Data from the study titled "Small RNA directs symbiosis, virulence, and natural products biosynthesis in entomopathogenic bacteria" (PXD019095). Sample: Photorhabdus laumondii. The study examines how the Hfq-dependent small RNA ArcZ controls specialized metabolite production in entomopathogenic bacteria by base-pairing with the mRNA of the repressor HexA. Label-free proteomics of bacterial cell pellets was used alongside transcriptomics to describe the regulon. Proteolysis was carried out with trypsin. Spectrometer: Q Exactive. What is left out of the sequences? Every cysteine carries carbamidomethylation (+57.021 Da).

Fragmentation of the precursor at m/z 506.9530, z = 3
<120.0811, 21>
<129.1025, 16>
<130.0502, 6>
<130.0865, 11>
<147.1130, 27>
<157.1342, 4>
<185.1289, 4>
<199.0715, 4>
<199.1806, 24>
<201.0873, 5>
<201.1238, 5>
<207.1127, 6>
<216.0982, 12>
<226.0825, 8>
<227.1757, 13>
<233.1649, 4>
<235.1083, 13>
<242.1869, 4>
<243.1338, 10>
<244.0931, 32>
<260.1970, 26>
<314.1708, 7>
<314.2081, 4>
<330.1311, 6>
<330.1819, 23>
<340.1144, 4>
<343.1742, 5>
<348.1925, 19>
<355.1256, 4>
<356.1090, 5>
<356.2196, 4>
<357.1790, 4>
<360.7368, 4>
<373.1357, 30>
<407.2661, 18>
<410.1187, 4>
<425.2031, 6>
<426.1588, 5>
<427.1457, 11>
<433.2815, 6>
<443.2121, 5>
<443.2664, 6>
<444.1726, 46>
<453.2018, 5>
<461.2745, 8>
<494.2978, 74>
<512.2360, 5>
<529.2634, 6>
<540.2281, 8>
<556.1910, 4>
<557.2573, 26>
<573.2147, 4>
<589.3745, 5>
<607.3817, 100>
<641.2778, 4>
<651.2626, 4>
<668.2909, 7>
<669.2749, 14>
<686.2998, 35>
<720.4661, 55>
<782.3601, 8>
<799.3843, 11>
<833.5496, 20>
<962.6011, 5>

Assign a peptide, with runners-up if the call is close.
- NEEALELLLSFLK [99%]

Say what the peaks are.
y5	607.3817
y4	494.2978
y6	720.4661
b4	444.1726
b6	686.2998
b2	244.0931
b3	373.1357
y1	147.1130
y2	260.1970
b5	557.2573
int LL-CO	199.1806
int LSF-H2O	330.1819
immonium F	120.0811
y7	833.5496
int LSF	348.1925
y3	407.2661
y1-H2O	129.1025
b6-NH3	669.2749
int LL	227.1757
int SF	235.1083
a2	216.0982
b7	799.3843
b4-NH3	427.1457
y1-NH3	130.0865
int LE	243.1338
int LLSF	461.2745
b5-NH3	540.2281
b2-H2O	226.0825
b7-NH3	782.3601
b6-H2O	668.2909
int EAL	314.1708
int SF-CO	207.1127
a5	529.2634
int EEA	330.1311
b4-H2O	426.1588
y8	962.6011
y5-H2O	589.3745
int LS	201.1238
int EA	201.0873
int EEAL	443.2121
b3-NH3	356.1090
y2-H2O	242.1869
int LLS	314.2081
int AL-CO	157.1342
int LEL	356.2196
b3-H2O	355.1256
int AL	185.1289
y6++	360.7368